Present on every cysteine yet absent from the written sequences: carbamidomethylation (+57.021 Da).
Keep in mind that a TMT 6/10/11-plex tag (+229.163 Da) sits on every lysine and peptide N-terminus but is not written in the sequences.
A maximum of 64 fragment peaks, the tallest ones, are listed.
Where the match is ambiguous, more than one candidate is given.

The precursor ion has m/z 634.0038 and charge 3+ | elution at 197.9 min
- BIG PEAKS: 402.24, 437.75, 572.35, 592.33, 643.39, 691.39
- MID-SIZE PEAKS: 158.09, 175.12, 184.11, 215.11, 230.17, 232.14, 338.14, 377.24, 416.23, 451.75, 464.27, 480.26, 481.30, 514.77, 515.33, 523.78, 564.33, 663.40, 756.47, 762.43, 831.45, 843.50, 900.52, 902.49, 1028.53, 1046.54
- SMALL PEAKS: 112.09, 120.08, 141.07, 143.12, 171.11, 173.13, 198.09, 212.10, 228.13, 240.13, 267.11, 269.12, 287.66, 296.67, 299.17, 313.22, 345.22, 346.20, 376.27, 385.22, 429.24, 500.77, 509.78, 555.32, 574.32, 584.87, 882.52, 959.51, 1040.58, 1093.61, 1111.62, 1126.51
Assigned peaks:
175.12 → y(1)
232.14 → y(2)
345.22 → y(3)
402.24 → y(4)
515.33 → y(5)
572.35 → y(6)
643.39 → y(7)
756.47 → y(8)
843.50 → y(9)
900.52 → y(10)
377.24 → b(1)
464.27 → b(2)
592.33 → b(3)
691.39 → b(4)
762.43 → b(5)
158.09 → y(1)-NH3
215.11 → y(2)-NH3
385.22 → y(4)-NH3
555.32 → y(6)-NH3
882.52 → y(10)-H2O
1040.58 → y(12)-H3PO4
1111.62 → y(13)-H3PO4
574.32 → b(3)-H2O
831.45 → b(6)-H3PO4
902.49 → b(7)-H3PO4
959.51 → b(8)-H3PO4
1046.54 → b(9)-H3PO4
1126.51 → b(9)-H2O
564.33 → a(3)
663.40 → a(4)
143.12 → internal-VA-CO
171.11 → internal-VA
228.13 → internal-QV
299.17 → internal-QVA
112.09 → immonium R-NH3
120.08 → immonium F
230.17 → whole tag
Likeliest peptide: FSQVAS[Phospho]AGSLAGLGLGR (0.99)
Calculated mass: 1898.9818 Da
Bonds covered: 15 of 16
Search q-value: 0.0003
From protein: Pyruvate kinase (CHLRE_06g280950v5, A0A2K3DPM5)
Position in protein: 489-505
Species: Chlamydomonas reinhardtii
Order not shown by the fragments: S6-A7

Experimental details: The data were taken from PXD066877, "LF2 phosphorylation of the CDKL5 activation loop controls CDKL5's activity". The sample analysed here came from Chlamydomonas reinhardtii. Recorded for this sample: method: TMT 6-plex, Q Exactive Plus. Proteolytic enzyme: trypsin. Acquired with HCD fragmentation.